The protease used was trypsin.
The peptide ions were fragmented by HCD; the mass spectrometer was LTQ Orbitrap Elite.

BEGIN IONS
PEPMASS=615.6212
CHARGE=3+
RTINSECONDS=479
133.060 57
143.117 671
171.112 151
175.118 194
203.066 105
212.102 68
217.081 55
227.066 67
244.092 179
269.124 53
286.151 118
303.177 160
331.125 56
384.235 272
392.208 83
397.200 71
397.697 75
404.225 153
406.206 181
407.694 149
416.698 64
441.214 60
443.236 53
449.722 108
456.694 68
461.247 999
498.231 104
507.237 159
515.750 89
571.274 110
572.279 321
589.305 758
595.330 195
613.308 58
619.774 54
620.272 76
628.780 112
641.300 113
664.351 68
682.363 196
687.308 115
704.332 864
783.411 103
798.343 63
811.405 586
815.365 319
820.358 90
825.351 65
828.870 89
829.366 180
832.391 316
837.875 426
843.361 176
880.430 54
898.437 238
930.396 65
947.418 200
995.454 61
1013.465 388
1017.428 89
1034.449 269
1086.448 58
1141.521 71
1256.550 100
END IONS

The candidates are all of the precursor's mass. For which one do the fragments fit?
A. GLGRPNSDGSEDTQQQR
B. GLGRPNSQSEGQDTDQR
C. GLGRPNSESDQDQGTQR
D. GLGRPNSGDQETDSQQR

GLGRPNSESDQDQGTQR, option C. Matched b and y ion counts: 7 for A, 7 for B, 24 for C and 7 for D.

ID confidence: 99%
Peak identities: 175.118 [y1 +R]; 303.177 [y2 +Q]; 404.225 [y3 +T]; 461.247 [y4 +G]; 589.305 [y5 +Q]; 704.332 [y6 +D]; 832.391 [y7 +Q]; 416.698 [y7 2+]; 947.418 [y8 +D]; 1034.449 [y9 +S]; 837.875 [y15 2+]; 171.112 [b2 +GL]; 384.235 [b4 +GR]; 595.330 [b6 +PN]; 682.363 [b7 +S]; 811.405 [b8 +E]; 406.206 [b8 2+]; 898.437 [b9 +S]; 449.722 [b9 2+]; 1013.465 [b10 +D]; 507.237 [b10 2+]; 1141.521 [b11 +Q]; 1256.550 [b12 +D]; 628.780 [b12 2+]; 286.151 [y2-NH3]; 443.236 [y4-H2O]; 572.279 [y5-NH3]; 687.308 [y6-NH3]; 815.365 [y7-NH3]; 407.694 [y7-H2O 2+]; 930.396 [y8-NH3]; 1017.428 [y9-NH3]; 828.870 [y15-H2O 2+]; 829.366 [y15-NH3 2+]; 664.351 [b7-H2O]; 397.200 [b8-H2O 2+]; 397.697 [b8-NH3 2+]; 880.430 [b9-H2O]; 441.214 [b9-NH3 2+]; 995.454 [b10-H2O]; 498.231 [b10-H2O 2+]; 619.774 [b12-H2O 2+]; 143.117 [a2]; 783.411 [a8]; 203.066 [internal SD]; 212.102 [internal PN]; 217.081 [internal SE]; 244.092 [internal DQ]; 331.125 [internal NSE]; 620.272 [b12-H2O 2+ isotope]